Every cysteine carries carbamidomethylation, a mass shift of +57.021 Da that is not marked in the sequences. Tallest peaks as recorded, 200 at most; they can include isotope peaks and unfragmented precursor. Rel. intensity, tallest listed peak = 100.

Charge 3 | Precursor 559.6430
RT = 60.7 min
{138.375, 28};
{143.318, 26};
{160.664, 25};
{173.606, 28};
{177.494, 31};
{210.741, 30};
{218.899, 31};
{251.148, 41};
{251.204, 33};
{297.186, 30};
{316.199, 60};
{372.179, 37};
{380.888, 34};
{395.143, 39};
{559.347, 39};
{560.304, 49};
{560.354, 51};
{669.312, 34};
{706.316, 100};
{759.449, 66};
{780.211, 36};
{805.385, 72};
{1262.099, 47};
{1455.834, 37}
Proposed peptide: HIPLVAQLVDDAMVR
Match confidence: probable, 90%
Modifications: none; Formula: C74H125N21O21S; Calculated mass: 1675.9080 Da; Matched intensity: 34%; Cleavages seen: 5 of 14; Protein match: ATP synthase epsilon chain (atpC, A0R1Z9); Protein positions: 38-52; Observed mass: 1675.907 Da; Order not fixed by the main ion series: H1-I2, P3-A6, D10-R15
Assignments:
706.316 → y6
805.385 → y7
759.449 → b7
316.199 → b6^2+
251.148 → b2

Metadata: Sampled organism(s): Mycolicibacterium smegmatis. Sample conditions: material: cells; genotype: ApeB-FLAG; treatment: anhydrotetracycline induction; dose: 10 ng/mL anhydrotetracycline; time: stationary phase (24 h); medium: Middlebrook 7H9 with 0.2% glycerol and 0.05% Tween 80; extract: anti-FLAG immunoprecipitation eluate. Digested with trypsin. Instrument used: Orbitrap Fusion Lumos. Fragmentation used: HCD.